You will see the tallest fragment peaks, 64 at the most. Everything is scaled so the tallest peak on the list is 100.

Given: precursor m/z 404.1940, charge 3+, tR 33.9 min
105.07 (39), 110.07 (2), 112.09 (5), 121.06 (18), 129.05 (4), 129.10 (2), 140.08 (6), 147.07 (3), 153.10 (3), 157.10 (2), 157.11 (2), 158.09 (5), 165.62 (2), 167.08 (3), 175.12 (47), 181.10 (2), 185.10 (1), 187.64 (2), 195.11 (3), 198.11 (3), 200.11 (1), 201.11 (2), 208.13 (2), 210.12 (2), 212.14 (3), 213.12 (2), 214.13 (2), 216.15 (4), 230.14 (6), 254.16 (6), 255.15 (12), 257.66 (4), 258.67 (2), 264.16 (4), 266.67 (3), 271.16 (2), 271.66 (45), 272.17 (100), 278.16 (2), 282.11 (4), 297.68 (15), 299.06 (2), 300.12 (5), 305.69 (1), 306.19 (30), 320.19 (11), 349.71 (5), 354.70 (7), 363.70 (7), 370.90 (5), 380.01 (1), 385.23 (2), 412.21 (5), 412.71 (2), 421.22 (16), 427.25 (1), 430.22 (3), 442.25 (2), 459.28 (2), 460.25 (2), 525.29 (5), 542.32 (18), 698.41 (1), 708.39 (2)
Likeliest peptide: (+144.10)-RTGT(+79.97)PSDPR - very high
Modified residues: an iTRAQ 4-plex tag on the N-terminus and phosphorylation on T4
Share of listed intensity explained: 58%
Backbone bonds with an ion: 3 of 8
Measured neutral mass: 1209.560 Da
Ions assigned: 112.09 (immonium R-NH3), 157.11 (y1-H2O), 158.09 (y1-NH3), 175.12 (y1), 230.14 (b3²⁺), 254.16 (y2-H2O), 255.15 (y2-NH3), 271.66 (b4-H3PO4²⁺), 272.17 (y2), 282.11 (PSD-H2O internal), 300.12 (PSD internal), 320.19 (b5-H3PO4²⁺), 363.70 (b6-H3PO4²⁺), 385.23 (b2-NH3), 421.22 (b7-H3PO4²⁺), 442.25 (b3-NH3), 459.28 (b3), 542.32 (b4-H3PO4)

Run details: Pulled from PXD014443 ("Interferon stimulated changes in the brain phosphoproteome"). In terms of species, the sample is from Mus musculus. The sample: material: primary astrocytes; extract: singly phosphorylated peptides; fraction: 2. Digestion was done with trypsin. Mass spectrometer: Q Exactive.